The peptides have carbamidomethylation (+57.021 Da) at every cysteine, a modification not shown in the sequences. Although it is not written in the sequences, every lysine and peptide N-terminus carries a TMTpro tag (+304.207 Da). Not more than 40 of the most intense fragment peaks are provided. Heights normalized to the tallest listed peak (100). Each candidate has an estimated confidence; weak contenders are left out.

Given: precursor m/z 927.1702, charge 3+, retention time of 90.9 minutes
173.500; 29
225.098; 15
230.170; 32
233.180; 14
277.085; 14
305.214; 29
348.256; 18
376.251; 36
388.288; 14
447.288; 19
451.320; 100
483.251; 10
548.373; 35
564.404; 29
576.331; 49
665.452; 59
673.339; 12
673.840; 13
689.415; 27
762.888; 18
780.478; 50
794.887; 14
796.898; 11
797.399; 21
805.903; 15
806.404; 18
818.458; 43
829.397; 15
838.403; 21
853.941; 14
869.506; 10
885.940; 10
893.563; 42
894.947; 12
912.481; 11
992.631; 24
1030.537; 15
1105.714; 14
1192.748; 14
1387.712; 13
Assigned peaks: y1 +K 451.320; y2 +L 564.404; y3 +T 665.452; y4 +D 780.478; y5 +I 893.563; y6 +V 992.631; y7 +L 1105.714; y8 +S 1192.748; b1 +A 376.251; b2 +A 447.288; b3 +E 576.331; b4 +L 689.415; b5 +E 818.458; b7-CH4SO 1030.537; a1 348.256; int HS 225.098; int EM(ox) 277.085; whole tag 305.214
Call: AAELEM(ox)ELNEHSLVIDTLK
Confidence: near certain
Mods: oxidation on M6
Calculated monoisotopic mass: 2778.4970 Da
Intensity explained: 62%
Bonds covered: 13 of 18
Protein: Prefoldin subunit 2 (Pfdn2, B0BN18)
Residues: 44-62
Organism: Rattus norvegicus
Order not fixed by the main ion series: M6-H11

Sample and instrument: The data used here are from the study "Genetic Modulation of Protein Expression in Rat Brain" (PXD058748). In terms of species, the sample is from Rattus norvegicus. Recorded for this sample: material: whole brain. Proteolysis was carried out with trypsin. Fragmentation: HCD; instrument: Orbitrap Fusion.